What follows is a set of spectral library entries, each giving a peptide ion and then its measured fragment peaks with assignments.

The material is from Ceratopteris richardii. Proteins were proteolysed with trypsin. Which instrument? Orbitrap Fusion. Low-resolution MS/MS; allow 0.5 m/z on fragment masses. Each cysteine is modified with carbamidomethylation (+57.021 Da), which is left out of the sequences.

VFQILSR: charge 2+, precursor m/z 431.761
BEGIN PEAKS
415.20: 100
414.25: 62
533.08: 54
650.31: 41
422.41: 31 = precursor-H2O++
413.20: 30
423.28: 25
488.25: 25 = y4 or b4
416.00: 21
517.85: 20
580.80: 16
616.18: 16
375.20: 16 = b3 or y3
417.02: 16
385.13: 15
425.20: 13
635.56: 13
590.53: 13
508.80: 13
262.11: 12 = y2
651.47: 12
382.54: 12
524.27: 11
361.95: 11
369.85: 11
247.10: 11 = b2
617.09: 10
318.55: 10
354.30: 9
496.23: 9
374.22: 9
213.29: 9
395.27: 9
525.74: 9
537.40: 9
199.17: 9
763.43: 8 = y6
342.94: 8
662.32: 8
379.15: 8
END PEAKS
Match confidence: probable

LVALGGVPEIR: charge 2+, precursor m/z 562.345
BEGIN PEAKS
544.17: 100
727.23: 92 = y7
514.13: 84 = y4
610.24: 51 = b7
545.13: 50
911.29: 48 = y9
728.18: 44 = y7 isotope
670.25: 43 = y6
552.82: 33
397.24: 30 = b4
553.72: 28
862.20: 27
284.02: 26 = b3
912.26: 23 = y9 isotope
456.05: 23 = y9++
840.27: 22 = y8
527.03: 20
369.13: 20 = a4
515.19: 20 = y4 isotope
526.11: 17
213.08: 15 = b2
540.78: 15
611.28: 15 = b7 isotope
454.14: 15 = b5
863.26: 14
841.16: 13 = y8 isotope
671.22: 13 = y6 isotope
456.73: 12
547.57: 12
550.86: 11
261.17: 11
542.98: 10
509.02: 10
233.13: 10
626.42: 9
511.31: 9 = b6
613.21: 8 = y5
542.15: 8
518.00: 8
398.16: 8 = b4 isotope
END PEAKS
Match confidence: confident